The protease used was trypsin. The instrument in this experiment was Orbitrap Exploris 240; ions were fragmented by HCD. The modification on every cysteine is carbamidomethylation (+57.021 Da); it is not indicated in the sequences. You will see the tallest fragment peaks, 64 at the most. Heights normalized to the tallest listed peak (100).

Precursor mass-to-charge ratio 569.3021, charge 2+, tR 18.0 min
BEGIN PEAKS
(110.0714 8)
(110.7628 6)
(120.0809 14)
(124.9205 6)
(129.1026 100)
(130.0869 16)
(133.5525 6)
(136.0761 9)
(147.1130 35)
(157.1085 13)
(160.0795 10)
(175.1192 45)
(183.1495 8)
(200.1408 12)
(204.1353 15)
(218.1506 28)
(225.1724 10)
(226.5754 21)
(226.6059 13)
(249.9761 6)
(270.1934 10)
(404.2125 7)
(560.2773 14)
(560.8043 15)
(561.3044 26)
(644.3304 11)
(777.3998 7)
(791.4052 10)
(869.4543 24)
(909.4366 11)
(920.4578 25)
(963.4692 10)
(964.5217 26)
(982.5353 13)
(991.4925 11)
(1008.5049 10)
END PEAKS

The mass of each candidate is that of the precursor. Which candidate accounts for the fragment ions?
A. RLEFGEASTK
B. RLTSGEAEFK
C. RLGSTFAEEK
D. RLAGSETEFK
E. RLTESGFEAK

Answer: E

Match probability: 0.99
Peak identities: 120.08 [imm F], 129.10 [y_1-H2O+], 130.09 [y_1-NH3+], 147.11 [y_1+], 200.14 [y_2-H2O+], 218.15 [y_2+], 270.19 [b_2+], 644.33 [b_6+], 791.41 [b_7+], 920.46 [b_8+], 963.47 [y_9-H2O+], 991.49 [b_9+]